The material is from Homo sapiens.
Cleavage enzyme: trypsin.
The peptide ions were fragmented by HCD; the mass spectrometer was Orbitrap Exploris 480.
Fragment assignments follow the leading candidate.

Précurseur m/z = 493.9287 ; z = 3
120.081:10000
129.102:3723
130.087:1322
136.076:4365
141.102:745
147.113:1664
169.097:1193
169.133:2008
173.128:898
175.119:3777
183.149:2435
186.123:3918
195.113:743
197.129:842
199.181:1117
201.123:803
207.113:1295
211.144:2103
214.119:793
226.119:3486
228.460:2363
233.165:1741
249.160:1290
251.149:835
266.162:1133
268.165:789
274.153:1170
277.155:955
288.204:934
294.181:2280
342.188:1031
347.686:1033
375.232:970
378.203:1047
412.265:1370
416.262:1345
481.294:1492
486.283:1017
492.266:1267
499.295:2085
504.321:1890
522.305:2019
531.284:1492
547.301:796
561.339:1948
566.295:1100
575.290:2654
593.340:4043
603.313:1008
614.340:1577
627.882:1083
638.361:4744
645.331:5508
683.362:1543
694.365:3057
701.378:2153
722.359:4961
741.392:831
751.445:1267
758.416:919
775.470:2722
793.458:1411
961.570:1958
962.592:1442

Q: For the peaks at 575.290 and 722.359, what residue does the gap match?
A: The gap comes to 147.069. The residue that fits is phenylalanine (F), residue mass 147.068.

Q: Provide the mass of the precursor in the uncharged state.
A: The calculation (m/z − 1.00728) × 3 returns 1478.764 Da.

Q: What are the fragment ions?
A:
mz,ion
175.119,y1 +R
288.204,y2 +L
416.262,y3 +Q
531.284,y4 +D
645.331,y5 +N
758.416,y6 +I
575.290,b5
722.359,b6 +F
741.392,y6-NH3
547.301,a5
694.365,a6
120.081,Imm-F

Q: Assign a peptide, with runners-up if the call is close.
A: DGRVFFINDQLR
P(correct): 99%

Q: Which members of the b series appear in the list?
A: b5 and b6.

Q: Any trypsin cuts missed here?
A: The peptide has 1, after R3.

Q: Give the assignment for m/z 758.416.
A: The peak at m/z 758.416 is the ion y6, which here means the last 6 residues (INDQLR), charge 1+.